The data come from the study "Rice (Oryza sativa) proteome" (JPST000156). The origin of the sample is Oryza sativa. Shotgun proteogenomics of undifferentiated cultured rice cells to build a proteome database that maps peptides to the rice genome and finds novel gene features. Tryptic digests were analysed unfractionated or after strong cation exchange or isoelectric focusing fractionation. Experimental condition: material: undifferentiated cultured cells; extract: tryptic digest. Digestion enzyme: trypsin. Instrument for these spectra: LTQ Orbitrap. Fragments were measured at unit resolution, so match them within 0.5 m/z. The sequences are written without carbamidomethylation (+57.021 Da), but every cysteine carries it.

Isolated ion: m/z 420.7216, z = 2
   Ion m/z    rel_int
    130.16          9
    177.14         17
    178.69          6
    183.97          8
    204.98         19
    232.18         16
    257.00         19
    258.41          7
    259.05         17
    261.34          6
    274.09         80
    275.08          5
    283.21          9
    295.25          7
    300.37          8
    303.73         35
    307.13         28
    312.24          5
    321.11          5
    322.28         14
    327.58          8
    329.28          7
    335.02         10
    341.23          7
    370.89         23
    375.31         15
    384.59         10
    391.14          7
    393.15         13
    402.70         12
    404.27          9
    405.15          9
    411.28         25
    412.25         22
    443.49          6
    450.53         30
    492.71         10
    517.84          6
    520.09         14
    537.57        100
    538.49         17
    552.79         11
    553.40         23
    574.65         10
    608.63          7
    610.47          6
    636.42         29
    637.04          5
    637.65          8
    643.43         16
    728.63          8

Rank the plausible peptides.
GFVSFAGR
Conf.: 0.95

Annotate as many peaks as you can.
232.18 y2; 450.53 y4; 537.57 y5; 636.42 y6; 204.98 b2; 391.14 b4; 177.14 a2; 538.49 y5 isotope

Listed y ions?
y2, y4, y5 and y6.